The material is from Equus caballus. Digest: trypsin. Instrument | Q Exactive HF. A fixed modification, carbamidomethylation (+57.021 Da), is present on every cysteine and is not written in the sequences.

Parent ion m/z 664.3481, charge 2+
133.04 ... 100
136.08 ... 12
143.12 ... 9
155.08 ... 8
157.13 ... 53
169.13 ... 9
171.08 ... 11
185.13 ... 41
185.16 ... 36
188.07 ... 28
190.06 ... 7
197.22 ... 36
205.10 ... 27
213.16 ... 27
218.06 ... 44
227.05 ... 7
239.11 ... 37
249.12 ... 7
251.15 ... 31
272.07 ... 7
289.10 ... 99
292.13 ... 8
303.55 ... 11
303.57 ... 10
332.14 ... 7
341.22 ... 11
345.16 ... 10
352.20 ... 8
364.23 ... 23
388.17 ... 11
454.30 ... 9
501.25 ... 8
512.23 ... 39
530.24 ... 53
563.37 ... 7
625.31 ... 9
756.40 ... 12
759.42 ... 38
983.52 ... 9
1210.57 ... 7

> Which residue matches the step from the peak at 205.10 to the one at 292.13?
The difference is 87.03, which corresponds to serine (S), residue mass 87.03.

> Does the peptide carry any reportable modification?
No.

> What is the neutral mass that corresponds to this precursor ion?
Evaluating 2 × (m/z − 1.00728) gives 1326.682 Da.

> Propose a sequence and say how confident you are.
  LACGAVLIHTSW - 0.99

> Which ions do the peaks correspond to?
- immonium C(cam), 133.04
- a2, 157.13
- b2, 185.13
- y1, 205.10
- int(ACG), 289.10
- y2, 292.13
- int(GAVL), 341.22
- b3, 345.16
- int(IHT), 352.20
- int(LIH), 364.23
- int(CGAV), 388.17
- y4-H2O, 512.23
- y4, 530.24
- y5-H2O, 625.31
- y6, 756.40
- y9, 983.52

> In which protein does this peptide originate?
Vitamin K-dependent protein C (PROC, A0A5F5PZL5), residues 460 to 471.

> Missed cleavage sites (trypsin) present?
Missed cleavages: none.

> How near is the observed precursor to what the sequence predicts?
The expected m/z is 664.3450, making the error +4.7 ppm.